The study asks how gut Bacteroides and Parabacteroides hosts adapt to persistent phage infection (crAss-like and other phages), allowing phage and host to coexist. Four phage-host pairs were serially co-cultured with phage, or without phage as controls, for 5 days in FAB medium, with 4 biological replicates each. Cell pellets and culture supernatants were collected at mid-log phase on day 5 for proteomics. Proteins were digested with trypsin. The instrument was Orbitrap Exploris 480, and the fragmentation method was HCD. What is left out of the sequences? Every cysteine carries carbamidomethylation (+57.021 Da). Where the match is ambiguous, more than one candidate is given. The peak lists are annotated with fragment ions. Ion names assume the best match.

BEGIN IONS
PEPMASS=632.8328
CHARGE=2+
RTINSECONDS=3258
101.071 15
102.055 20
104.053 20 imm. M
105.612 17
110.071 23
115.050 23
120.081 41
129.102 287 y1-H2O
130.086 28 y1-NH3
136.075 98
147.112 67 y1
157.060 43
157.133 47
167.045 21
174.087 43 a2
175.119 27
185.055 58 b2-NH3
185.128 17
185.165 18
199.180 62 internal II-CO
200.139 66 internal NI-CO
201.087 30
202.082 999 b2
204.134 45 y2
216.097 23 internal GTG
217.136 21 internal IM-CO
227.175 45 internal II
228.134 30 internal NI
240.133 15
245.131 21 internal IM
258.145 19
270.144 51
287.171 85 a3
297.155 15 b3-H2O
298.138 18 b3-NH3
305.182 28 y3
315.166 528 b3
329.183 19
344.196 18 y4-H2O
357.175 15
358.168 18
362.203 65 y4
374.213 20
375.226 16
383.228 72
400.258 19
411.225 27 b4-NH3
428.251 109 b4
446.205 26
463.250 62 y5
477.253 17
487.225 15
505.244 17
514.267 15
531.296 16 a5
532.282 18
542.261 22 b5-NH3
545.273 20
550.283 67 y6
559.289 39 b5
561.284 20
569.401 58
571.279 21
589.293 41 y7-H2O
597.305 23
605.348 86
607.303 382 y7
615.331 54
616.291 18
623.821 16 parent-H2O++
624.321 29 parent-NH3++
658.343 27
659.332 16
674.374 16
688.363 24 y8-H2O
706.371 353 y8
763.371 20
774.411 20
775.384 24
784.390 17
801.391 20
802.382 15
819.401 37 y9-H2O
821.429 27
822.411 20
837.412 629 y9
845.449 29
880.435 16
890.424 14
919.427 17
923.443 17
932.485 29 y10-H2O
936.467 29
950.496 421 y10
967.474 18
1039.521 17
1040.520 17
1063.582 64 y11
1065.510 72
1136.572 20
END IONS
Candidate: SNIIMVGSTGTGK
P(correct): 0.99
Modifications: none; Formula: C52H93N15O19S; Error: +1.4 ppm; Backbone bonds with an ion: 11 of 12; Observed mass: 1263.651 Da